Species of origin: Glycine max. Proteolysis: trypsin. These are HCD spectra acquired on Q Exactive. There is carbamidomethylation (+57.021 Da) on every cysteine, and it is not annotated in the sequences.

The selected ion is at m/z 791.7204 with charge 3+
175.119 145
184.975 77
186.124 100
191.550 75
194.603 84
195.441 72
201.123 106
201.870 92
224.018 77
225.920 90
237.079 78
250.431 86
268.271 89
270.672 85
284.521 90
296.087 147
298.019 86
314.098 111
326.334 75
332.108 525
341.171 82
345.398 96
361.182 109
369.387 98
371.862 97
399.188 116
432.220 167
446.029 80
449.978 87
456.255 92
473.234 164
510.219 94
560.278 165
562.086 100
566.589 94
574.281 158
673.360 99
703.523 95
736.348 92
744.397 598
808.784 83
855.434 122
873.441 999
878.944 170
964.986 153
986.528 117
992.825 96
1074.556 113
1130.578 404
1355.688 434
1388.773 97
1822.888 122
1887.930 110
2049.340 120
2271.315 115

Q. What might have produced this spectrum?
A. ESDITAGKDTPQGSIEALQAGER - confident

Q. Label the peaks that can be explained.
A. [(175.12, "y1"), (186.12, "int GK"), (201.12, "int SI"), (314.10, "b3-18"), (332.11, "b3"), (361.18, "y3"), (432.22, "y4"), (560.28, "y5"), (673.36, "y6"), (744.40, "y7"), (855.43, "y8-18"), (873.44, "y8"), (878.94, "y17^2"), (964.99, "y19^2"), (986.53, "y9"), (1130.58, "y11"), (1355.69, "y13")]

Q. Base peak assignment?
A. m/z 873.441: y8, the last 8 residues (EALQAGER), charge 1+.

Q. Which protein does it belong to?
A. Seed biotin-containing protein SBP65 (SBP65, Q39846), residues 41 to 63 (not unique: other genes encoding it, 1).